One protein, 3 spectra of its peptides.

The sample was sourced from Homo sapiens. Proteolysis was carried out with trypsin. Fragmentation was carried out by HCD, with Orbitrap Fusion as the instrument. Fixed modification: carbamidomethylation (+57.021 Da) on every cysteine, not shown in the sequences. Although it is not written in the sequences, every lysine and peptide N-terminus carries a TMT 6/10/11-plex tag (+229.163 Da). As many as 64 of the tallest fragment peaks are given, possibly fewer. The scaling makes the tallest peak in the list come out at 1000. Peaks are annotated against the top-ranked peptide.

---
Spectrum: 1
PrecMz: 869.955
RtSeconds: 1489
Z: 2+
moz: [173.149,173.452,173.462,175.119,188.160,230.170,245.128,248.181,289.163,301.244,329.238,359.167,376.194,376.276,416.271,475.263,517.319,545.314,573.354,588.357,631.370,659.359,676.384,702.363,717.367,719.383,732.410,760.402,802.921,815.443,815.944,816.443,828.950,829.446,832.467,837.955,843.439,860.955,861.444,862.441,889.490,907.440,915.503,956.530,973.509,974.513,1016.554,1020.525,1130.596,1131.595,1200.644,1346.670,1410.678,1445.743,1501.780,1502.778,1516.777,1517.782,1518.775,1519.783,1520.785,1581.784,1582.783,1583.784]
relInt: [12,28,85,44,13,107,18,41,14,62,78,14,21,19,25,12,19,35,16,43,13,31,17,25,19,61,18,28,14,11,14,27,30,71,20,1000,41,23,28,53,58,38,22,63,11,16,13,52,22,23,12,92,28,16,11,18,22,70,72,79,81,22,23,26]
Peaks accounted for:
* 175.119 = y1 +R
* 289.163 = y2 +N
* 376.194 = y3 +S
* 475.263 = y4 +V
* 719.383 = y6 +PF
* 832.467 = y7 +L
* 1410.678 = y12
* 329.238 = b1 +V
* 416.271 = b2 +S
* 545.314 = b3 +E
* 659.359 = b4 +N
* 760.402 = b5 +T
* 907.440 = b6 +M[+15.9949]
* 1020.525 = b7 +L
* 359.167 = y3-NH3
* 702.363 = y6-NH3
* 815.443 = y7-NH3
* 915.503 = y8-CH4SO
* 1016.554 = y9-CH4SO
* 1130.596 = y10-CH4SO
* 1346.670 = y12-CH4SO
* 843.439 = b6-CH4SO
* 956.530 = b7-CH4SO
* 1200.644 = b9-CH4SO
* 301.244 = a1
* 517.319 = a3
* 732.410 = a5
* 837.955 = precursor-CH4SO²⁺
* 860.955 = precursor-H2O²⁺
* 861.444 = precursor-NH3²⁺
* 230.170 = tag ion
* 1131.595 = y10-CH4SO isotope
ID: VSENTM[+15.9949]LPFVSNR
Confidence: confident, 99%

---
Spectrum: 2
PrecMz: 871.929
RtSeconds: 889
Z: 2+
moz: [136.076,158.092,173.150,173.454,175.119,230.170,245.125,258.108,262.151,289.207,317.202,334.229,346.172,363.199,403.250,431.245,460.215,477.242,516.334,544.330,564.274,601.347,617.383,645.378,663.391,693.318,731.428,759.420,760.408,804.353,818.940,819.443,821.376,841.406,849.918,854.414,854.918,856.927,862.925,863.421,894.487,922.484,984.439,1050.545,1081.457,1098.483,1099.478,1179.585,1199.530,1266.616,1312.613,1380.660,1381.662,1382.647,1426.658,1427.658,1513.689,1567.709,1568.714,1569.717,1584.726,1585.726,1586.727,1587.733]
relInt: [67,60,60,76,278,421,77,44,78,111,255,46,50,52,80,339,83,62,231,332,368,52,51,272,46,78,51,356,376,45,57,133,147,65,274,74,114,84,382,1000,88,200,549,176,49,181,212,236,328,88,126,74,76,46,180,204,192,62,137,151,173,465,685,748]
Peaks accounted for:
* 175.119 = y1 +R
* 262.151 = y2 +S
* 363.199 = y3 +T
* 477.242 = y4 +N
* 564.274 = y5 +S
* 693.318 = y6 +E
* 821.376 = y7 +Q
* 984.439 = y8 +Y
* 1098.483 = y9 +N
* 1199.530 = y10 +T
* 1312.613 = y11 +L
* 1426.658 = y12 +N
* 317.202 = b1 +S
* 431.245 = b2 +N
* 544.330 = b3 +L
* 645.378 = b4 +T
* 759.420 = b5 +N
* 922.484 = b6 +Y
* 1050.545 = b7 +Q
* 1179.585 = b8 +E
* 1266.616 = b9 +S
* 1380.660 = b10 +N
* 158.092 = y1-NH3
* 245.125 = y2-NH3
* 346.172 = y3-NH3
* 460.215 = y4-NH3
* 804.353 = y7-NH3
* 1081.457 = y9-NH3
* 289.207 = a1
* 403.250 = a2
* 516.334 = a3
* 617.383 = a4
* 731.428 = a5
* 894.487 = a6
* 862.925 = precursor-H2O²⁺
* 863.421 = precursor-NH3²⁺
* 258.108 = internal-QE
* 136.076 = immonium Y
* 230.170 = tag ion
* 1099.478 = y9 isotope
* 1381.662 = b10 isotope
* 1427.658 = y12 isotope
ID: SNLTNYQESNTSR
Confidence: confident, 99%

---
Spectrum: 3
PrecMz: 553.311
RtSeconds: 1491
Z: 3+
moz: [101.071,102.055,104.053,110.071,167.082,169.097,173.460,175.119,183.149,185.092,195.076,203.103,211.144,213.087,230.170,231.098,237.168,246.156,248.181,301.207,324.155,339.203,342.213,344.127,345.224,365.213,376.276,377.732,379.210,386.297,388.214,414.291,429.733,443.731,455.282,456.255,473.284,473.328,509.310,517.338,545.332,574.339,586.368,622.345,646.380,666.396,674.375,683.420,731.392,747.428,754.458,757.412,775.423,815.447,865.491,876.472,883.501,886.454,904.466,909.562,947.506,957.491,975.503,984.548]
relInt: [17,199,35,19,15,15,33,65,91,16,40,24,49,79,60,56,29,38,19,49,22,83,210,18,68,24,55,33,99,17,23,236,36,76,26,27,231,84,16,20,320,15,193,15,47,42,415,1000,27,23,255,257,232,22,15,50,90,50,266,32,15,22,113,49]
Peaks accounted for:
* 175.119 = y1 +R
* 246.156 = y2 +A
* 345.224 = y3 +V
* 473.284 = y4 +Q
* 586.368 = y5 +L
* 683.420 = y6 +P
* 342.213 = y6²⁺
* 754.458 = y7 +A
* 377.732 = y7²⁺
* 883.501 = y8 +E
* 984.548 = y9 +T
* 301.207 = b1 +A
* 414.291 = b2 +L
* 545.332 = b3 +M
* 674.375 = b4 +E
* 775.423 = b5 +T
* 904.466 = b6 +E
* 975.503 = b7 +A
* 456.255 = y4-NH3
* 666.396 = y6-NH3
* 865.491 = y8-H2O
* 757.412 = b5-H2O
* 886.454 = b6-H2O
* 957.491 = b7-H2O
* 386.297 = a2
* 517.338 = a3
* 646.380 = a4
* 747.428 = a5
* 876.472 = a6
* 947.506 = a7
* 169.097 = internal-AP
* 183.149 = internal-PL-CO
* 203.103 = internal-ET-CO
* 211.144 = internal-PL
* 213.087 = internal-ET-H2O
* 231.098 = internal-ET
* 339.203 = internal-PLQ
* 509.310 = internal-PLQVA
* 101.071 = immonium Q
* 102.055 = immonium E
* 104.053 = immonium M
* 230.170 = tag ion
ID: ALMETEAPLQVAR
Confidence: confident, 99%

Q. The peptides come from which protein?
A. Tektin-3 (TEKT3, Q9BXF9).

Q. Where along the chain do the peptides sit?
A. VSENTMLPFVSNR (75-87), SNLTNYQESNTSR (102-114), ALMETEAPLQVAR (184-196).

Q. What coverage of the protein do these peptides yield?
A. The peptides cover 39 of the 490 residues, i.e. 8%.